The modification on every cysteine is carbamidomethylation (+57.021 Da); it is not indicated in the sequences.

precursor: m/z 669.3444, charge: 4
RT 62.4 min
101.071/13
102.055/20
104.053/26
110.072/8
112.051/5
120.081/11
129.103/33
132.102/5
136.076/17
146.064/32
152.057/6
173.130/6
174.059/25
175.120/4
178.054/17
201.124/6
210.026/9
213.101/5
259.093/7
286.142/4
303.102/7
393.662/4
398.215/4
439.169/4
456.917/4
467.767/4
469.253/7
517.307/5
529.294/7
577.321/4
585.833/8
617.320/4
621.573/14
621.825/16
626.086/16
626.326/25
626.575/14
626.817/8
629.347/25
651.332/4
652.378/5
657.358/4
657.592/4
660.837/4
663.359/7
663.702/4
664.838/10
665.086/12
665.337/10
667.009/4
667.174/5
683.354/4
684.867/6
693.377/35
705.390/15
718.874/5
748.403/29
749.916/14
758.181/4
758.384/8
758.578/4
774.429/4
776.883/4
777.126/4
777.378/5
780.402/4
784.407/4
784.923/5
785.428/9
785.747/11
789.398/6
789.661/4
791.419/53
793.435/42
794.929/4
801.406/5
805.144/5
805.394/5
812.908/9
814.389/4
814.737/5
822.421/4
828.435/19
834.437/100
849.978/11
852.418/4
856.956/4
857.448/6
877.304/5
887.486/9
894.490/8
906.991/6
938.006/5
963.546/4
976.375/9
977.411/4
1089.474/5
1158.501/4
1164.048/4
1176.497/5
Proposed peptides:
1. (+42.01)-MEEECRVLSIQSHVIRGYVGNR, 99%
Modifications: acetylation on the N-terminus
Elemental formula: C112H184N36O36S2
Monoisotopic mass: 2673.3115 Da
Intensity explained: 56%
Backbone bonds with an ion: 15 of 21
Source protein: Pyridoxal kinase (PDXK, O00764)
Protein positions: 1-22
Organism: Homo sapiens
Observed mass: 2673.348 Da
Order not shown by the fragments: C5-R6, I15-R16, G17-N21
Peak annotations: 175.120 [y(1)] | 665.337 [y(6)] | 467.767 [y(8) 2+] | 517.307 [y(9) 2+] | 585.833 [y(10) 2+] | 629.347 [y(11) 2+] | 693.377 [y(12) 2+] | 749.916 [y(13) 2+] | 793.435 [y(14) 2+] | 529.294 [y(14) 3+] | 849.978 [y(15) 2+] | 705.390 [y(18) 3+] | 748.403 [y(19) 3+] | 791.419 [y(20) 3+] | 834.437 [y(21) 3+] | 174.059 [b(1)] | 303.102 [b(2)] | 439.169 [b(6) 2+] | 1089.474 [b(8)] | 1176.497 [b(9)] | 577.321 [y(10)-NH3 2+] | 684.867 [y(12)-NH3 2+] | 784.923 [y(14)-NH3 2+] | 1158.501 [b(9)-H2O] | 146.064 [a(1)] | 664.838 [precursor-H2O 4+] | 665.086 [precursor-NH3 4+] | 173.130 [int LS-CO] | 201.124 [int LS] | 259.093 [int EE] | 101.071 [Imm-Q] | 102.055 [Imm-E] | 104.053 [Imm-M] | 110.072 [Imm-H] | 136.076 [Imm-Y]

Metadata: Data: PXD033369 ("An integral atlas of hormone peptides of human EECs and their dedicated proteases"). The sample originates from Homo sapiens. Digested with trypsin. Source instrument: Orbitrap Exploris 480.